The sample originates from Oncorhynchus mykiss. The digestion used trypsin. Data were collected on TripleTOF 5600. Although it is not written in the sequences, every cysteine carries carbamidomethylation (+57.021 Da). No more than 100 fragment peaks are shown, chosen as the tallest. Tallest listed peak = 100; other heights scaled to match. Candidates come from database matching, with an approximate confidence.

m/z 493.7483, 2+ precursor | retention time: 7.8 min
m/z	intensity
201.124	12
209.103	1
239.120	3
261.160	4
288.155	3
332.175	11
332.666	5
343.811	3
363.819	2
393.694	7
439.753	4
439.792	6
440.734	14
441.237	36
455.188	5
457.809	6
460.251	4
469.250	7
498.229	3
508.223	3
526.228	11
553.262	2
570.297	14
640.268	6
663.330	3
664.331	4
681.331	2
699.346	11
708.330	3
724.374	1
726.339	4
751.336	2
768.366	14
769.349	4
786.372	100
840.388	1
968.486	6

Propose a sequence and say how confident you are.
SLSETHANK
Certainty: 99%
Other contenders: none

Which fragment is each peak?
b_2 at 201.124 | internal HA at 209.103 | y_2 at 261.160 | b_3 at 288.155 | y_7(2+) at 393.694 | internal SETH at 455.188 | y_4 at 469.250 | y_5-17 at 553.262 | y_5 at 570.297 | y_6-18 at 681.331 | y_6 at 699.346 | b_7-18 at 708.330 | b_7 at 726.339 | y_7-18 at 768.366 | y_7-17 at 769.349 | y_7 at 786.372 | b_8 at 840.388

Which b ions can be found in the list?
b2, b3, b7 and b8.

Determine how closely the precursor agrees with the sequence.
The m/z should be 493.7487 in theory, so the error is -0.8 ppm.